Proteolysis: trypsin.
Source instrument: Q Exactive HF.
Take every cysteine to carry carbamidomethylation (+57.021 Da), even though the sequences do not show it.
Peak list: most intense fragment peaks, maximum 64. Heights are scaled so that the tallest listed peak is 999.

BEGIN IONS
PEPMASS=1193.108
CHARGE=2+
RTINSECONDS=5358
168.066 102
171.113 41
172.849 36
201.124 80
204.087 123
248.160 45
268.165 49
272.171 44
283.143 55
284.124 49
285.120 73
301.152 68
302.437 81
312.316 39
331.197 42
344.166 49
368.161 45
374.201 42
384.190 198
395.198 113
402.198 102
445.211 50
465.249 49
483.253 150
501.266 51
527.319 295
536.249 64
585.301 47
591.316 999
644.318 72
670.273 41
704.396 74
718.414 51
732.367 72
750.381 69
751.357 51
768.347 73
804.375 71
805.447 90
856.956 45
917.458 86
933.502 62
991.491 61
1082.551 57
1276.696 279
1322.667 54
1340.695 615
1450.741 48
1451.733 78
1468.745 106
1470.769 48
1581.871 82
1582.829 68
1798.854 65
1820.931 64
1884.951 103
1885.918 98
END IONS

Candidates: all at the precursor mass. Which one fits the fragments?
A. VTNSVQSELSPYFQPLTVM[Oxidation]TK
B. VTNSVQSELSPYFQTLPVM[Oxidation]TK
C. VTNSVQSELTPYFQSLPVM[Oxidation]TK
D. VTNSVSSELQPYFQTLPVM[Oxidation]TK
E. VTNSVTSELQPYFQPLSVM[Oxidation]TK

Option D: VTNSVSSELQPYFQTLPVM[Oxidation]TK. Totals of matched b and y ions: 9 for A, 11 for B, 8 for C, 14 for D and 6 for E.

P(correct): 0.99
Matched peaks: y_2 248.160, y_3 395.198, y_5 591.316, y_6 704.396, y_7 805.447, y_8 933.502, y_11 1340.695, y_12 1468.745, y_16 1884.951, b_2 201.124, b_4 402.198, b_5 501.266, b_8 804.375, b_9 917.458, y_3-CH4SO 331.197, y_5-CH4SO 527.319, y_11-CH4SO 1276.696, y_11-H2O 1322.667, y_12-H2O 1450.741, y_12-NH3 1451.733, y_16-CH4SO 1820.931, b_4-H2O 384.190, b_5-H2O 483.253, a_4 374.201, int. NSV 301.152, int. PVM[Oxidation] 344.166, int. PVM[Oxidation]T 445.211, int. QPYF 536.249, int. PYFQTL 750.381